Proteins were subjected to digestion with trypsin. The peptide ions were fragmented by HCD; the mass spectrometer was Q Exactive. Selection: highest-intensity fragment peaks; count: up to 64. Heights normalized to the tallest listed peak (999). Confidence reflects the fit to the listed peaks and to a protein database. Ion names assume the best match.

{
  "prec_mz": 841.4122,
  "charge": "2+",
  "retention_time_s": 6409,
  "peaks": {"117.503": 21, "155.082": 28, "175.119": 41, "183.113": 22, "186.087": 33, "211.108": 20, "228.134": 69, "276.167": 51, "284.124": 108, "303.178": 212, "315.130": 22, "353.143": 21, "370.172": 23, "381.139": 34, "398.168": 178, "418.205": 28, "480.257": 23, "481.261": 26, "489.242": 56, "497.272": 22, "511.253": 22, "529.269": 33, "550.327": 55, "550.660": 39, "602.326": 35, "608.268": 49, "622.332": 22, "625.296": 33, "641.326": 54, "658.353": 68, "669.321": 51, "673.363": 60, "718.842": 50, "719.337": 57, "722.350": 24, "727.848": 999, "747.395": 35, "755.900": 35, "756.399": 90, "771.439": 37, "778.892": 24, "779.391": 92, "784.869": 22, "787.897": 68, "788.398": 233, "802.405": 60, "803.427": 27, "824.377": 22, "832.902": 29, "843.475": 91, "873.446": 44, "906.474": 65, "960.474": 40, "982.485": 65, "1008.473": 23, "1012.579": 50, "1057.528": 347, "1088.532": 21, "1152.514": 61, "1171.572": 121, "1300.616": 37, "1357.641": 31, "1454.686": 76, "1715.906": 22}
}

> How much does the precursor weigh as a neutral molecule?
Evaluating 2 × (m/z − 1.00728) gives 1680.810 Da.

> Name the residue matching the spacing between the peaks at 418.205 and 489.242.
The spacing comes out at 71.037. That corresponds to alanine (A), residue mass 71.037.

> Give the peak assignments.
* 175.119 = y1 +R
* 303.178 = y2 +Q
* 418.205 = y3 +D
* 489.242 = y4 +A
* 602.326 = y5 +L
* 673.363 = y6 +A
* 802.405 = y7 +E
* 873.446 = y8 +A
* 960.474 = y9 +S
* 1057.528 = y10 +P
* 529.269 = y10^2
* 1171.572 = y11 +N
* 1300.616 = y12 +E
* 1357.641 = y13 +G
* 1454.686 = y14 +P
* 727.848 = y14^2
* 784.869 = y15^2 +N
* 228.134 = b2 +LN
* 511.253 = b5 +PGE
* 625.296 = b6 +N
* 722.350 = b7 +P
* 718.842 = y14-18^2
* 719.337 = y14-17^2
* 211.108 = b2-17
* 608.268 = b6-17
* 832.902 = precursor-17^2
* 155.082 = internal PG
* 284.124 = internal PGE
* 315.130 = internal ADQ
* 370.172 = internal NPSA
* 398.168 = internal NPGE

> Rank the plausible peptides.
LNPGENPSAEALADQR
Certainty: confident, 99%

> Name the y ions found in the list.
y1, y2, y3, y4, y5, y6, y7, y8, y9, y10, y11, y12, y13, y14 and y15.

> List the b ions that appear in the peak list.
b2, b5, b6 and b7.